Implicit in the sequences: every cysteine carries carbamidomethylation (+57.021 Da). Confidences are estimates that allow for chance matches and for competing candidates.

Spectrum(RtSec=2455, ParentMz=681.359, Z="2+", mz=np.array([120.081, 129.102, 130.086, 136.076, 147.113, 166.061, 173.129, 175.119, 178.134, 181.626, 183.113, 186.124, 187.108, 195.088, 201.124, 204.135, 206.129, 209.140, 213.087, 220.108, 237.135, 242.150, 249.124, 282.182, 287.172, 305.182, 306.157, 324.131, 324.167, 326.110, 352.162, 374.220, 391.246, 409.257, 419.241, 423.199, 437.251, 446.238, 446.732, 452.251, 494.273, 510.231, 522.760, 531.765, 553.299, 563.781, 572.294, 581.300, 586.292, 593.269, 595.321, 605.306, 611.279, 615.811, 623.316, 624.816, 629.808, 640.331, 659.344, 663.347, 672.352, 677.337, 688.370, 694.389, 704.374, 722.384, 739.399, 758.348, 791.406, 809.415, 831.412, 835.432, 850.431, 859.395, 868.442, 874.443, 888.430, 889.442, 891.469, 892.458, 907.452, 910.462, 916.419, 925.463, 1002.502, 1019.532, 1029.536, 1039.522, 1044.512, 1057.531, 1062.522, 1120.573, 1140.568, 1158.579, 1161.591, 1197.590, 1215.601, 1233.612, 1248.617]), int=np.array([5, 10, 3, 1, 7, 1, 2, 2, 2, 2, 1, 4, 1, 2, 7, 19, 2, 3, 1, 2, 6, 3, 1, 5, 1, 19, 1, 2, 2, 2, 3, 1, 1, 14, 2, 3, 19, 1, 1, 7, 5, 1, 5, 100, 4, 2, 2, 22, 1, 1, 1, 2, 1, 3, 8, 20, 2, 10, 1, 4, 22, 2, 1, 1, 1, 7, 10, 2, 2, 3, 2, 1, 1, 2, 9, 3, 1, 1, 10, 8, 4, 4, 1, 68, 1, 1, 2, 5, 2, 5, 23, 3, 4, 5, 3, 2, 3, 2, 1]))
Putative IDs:
* LSVHGEVSTFTGK (confidence 99%)
Modifications: none
Calculated mass: 1360.6987 Da
Intensity explained: 88%
Bond coverage: 12 of 12
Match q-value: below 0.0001
Measured neutral mass: 1360.703 Da
Order taken from the database: none
Fragment ions: y1 (147.113), y2 (204.135), y3 (305.182), y4 (452.251), y5 (553.299), y6 (640.331), y7 (739.399), y8 (868.442), y9 (925.463), y10 (1062.522), y10^2+ (531.765), y11 (1161.591), y11^2+ (581.300), y12 (1248.617), y12^2+ (624.816), b2 (201.124), b4 (437.251), b5 (494.273), b6 (623.316), b7 (722.384), b8 (809.415), b9 (910.462), b10 (1057.531), b11 (1158.579), b12 (1215.601), y1-H2O (129.102), y1-NH3 (130.086), y2-H2O (186.124), y2-NH3 (187.108), y3-H2O (287.172), y8-H2O (850.431), y9-H2O (907.452), y10-H2O (1044.512), y10-H2O^2+ (522.760), y11-H2O^2+ (572.294), y12-H2O^2+ (615.811), b2-H2O (183.113), b3-H2O (282.182), b4-H2O (419.241), b6-H2O (605.306), b7-H2O (704.374), b8-H2O (791.406), b9-H2O (892.458), b9-H2O^2+ (446.732), b10-H2O (1039.522), b11-H2O (1140.568), b12-H2O (1197.590), a2 (173.129), a4 (409.257), a6 (595.321), a7 (694.389), a10 (1029.536), parent-H2O^2+ (672.352), int. HG (195.088), int. VH-CO (209.140), int. VH (237.135), int. TF (249.124), int. SVH-H2O (306.157), int. HGE (324.131), int. SVH (324.167), int. VHGE (423.199), immonium F (120.081)

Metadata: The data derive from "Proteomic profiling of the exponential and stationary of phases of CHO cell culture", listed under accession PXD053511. Organism: Cricetulus griseus. The proteins underwent trypsin digestion. Note that the data were acquired on Orbitrap Eclipse with HCD fragmentation.